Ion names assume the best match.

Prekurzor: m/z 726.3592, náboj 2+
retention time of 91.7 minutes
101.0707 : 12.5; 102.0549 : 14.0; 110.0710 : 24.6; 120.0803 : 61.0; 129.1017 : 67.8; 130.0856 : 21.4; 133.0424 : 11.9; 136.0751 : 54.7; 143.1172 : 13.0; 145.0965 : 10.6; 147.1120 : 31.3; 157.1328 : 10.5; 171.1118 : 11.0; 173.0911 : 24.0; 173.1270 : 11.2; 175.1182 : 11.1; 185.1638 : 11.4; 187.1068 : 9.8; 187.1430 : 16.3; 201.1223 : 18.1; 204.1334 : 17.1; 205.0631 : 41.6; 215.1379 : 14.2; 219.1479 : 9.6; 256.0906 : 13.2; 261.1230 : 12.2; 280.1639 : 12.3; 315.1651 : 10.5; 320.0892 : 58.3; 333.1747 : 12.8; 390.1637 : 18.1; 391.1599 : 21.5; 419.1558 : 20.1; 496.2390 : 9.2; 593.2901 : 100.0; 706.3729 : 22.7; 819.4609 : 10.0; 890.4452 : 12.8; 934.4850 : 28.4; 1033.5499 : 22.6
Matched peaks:
147.1120  y1 +K
204.1334  y2 +G
333.1747  y3 +E
496.2390  y4 +Y
593.2901  y5 +P
706.3729  y6 +L
819.4609  y7 +I
934.4850  y8 +D
1033.5499  y9 +V
205.0631  b2 +M[Oxidation]G
320.0892  b3 +D
419.1558  b4 +V
129.1017  y1-H2O
130.0856  y1-NH3
187.1068  y2-NH3
315.1651  y3-H2O
256.0906  b3-CH4SO
391.1599  a4
261.1230  PY internal
390.1637  PYE internal
102.0549  Imm-E
136.0751  Imm-Y
ID: M[Oxidation]GDVVDILPYEGK
Confidence in the match: firm
Runners-up: none found
Mods: oxidation on M1; Calculated monoisotopic mass: 1450.7014 Da; Mass error: +1.7 ppm; Share of listed intensity explained: 68%; Neutral mass: 1450.704 Da; Order taken from the database: M1-G2

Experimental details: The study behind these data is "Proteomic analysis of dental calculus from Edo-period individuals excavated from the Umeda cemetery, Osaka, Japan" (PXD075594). Recorded for this sample: organism: Homo sapiens; material: dental calculus (archaeological). The protease used was trypsin. Instrument: Q Exactive Plus (fragmentation by HCD).